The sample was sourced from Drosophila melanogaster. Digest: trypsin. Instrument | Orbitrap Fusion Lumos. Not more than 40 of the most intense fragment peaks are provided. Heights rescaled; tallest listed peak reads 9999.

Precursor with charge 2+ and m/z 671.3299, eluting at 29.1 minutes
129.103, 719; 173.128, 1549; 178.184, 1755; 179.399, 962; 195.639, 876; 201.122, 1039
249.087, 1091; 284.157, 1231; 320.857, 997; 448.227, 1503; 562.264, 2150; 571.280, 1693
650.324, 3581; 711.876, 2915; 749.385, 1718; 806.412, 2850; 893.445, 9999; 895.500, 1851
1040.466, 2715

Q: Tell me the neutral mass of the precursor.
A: From (m/z − 1.00728) × 2 we get 1340.645 Da.

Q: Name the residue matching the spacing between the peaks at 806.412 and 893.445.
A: The gap equals 87.033 and corresponds to serine (S), which has a residue mass of 87.032.

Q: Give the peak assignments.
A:
448.227  y3
650.324  y5
749.385  y6
806.412  y7
893.445  y8
1040.466  y9
571.280  y10++
201.122  b2
562.264  y10-H2O++
284.157  b3-H2O
173.128  a2
249.087  internal TM[+15.9949]

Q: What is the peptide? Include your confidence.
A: SLTM[+15.9949]SGVTTC[+57.0215]LR (prob. 99%)

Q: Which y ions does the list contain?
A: y3, y5, y6, y7, y8, y9 and y10.

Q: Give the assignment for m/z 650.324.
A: m/z 650.324 = y5; the last 5 residues (TTCLR), charge 1+.